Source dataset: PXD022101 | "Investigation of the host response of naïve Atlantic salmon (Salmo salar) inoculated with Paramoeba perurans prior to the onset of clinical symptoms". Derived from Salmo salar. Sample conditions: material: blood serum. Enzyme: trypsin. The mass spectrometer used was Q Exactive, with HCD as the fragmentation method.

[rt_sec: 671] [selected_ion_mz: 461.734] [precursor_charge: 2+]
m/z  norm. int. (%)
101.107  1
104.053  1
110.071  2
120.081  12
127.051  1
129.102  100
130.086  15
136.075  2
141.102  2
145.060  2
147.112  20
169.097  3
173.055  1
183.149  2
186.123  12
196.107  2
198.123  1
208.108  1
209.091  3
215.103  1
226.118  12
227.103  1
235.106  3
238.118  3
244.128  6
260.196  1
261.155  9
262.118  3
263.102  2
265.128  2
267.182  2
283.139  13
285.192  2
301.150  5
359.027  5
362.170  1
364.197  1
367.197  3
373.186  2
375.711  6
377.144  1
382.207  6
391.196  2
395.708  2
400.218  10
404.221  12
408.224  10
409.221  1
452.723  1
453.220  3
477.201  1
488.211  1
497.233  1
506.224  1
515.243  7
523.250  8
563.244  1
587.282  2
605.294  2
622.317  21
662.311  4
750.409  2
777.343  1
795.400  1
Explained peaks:
147.11: y1 +K
261.16: y2 +N
408.22: y3 +F
523.25: y4 +D
622.32: y5 +V
750.41: y6 +K
375.71: y6^2
404.22: y7^2 +G
173.06: b2 +DG
301.15: b3 +K
400.22: b4 +V
515.24: b5 +D
662.31: b6 +F
129.10: y1-H2O
130.09: y1-NH3
244.13: y2-NH3
391.20: y3-NH3
506.22: y4-NH3
605.29: y5-NH3
367.20: y6-NH3^2
395.71: y7-NH3^2
283.14: b3-H2O
382.21: b4-H2O
497.23: b5-H2O
145.06: a2
452.72: parent-H2O^2
453.22: parent-NH3^2
186.12: GK internal
215.10: VD internal
235.11: DF-CO internal
262.12: FN internal
263.10: DF internal
285.19: GKV internal
362.17: VDF internal
377.14: DFN internal
101.11: immonium K
120.08: immonium F
ID: DGKVDFNK (0.99)
Explained intensity: 84% | Backbone bonds with an ion: 7 of 7 | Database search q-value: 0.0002 | Species: Salmo salar | Neutral mass: 921.453 Da